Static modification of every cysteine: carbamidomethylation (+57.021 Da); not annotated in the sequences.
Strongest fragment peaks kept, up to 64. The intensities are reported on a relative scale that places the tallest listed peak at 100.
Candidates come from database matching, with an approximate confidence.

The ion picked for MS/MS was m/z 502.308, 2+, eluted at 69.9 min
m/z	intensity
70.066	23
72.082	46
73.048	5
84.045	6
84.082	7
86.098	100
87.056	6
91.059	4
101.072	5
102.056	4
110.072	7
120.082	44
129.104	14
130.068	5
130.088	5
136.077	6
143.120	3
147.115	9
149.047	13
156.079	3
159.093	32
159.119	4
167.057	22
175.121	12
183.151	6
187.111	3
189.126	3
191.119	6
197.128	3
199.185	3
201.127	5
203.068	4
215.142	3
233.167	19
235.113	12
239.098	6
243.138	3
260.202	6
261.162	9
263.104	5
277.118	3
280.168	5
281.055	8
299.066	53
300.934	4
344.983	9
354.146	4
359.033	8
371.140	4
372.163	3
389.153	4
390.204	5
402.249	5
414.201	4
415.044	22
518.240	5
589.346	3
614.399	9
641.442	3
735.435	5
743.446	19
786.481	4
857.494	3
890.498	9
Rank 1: IFEIVLNR
Certainty: 45%
Other candidates: n/a
Neutral mass: 1002.601 Da
Assigned peaks:
immonium V	72.08
immonium E-H2O	84.05
immonium L/I	86.10
immonium N	87.06
immonium E	102.06
immonium F	120.08
y1	175.12
a2	233.17
b2	261.16
FE internal	277.12
b3	390.20
y3	402.25
y5	614.40
y6	743.45

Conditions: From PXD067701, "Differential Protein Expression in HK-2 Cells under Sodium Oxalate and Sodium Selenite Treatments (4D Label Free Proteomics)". The sample was taken from Homo sapiens. The sample: strain: HK-2; material: cells; treatment: sodium oxalate. The sample was digested using trypsin. Fragmentation: HCD; instrument: Q Exactive.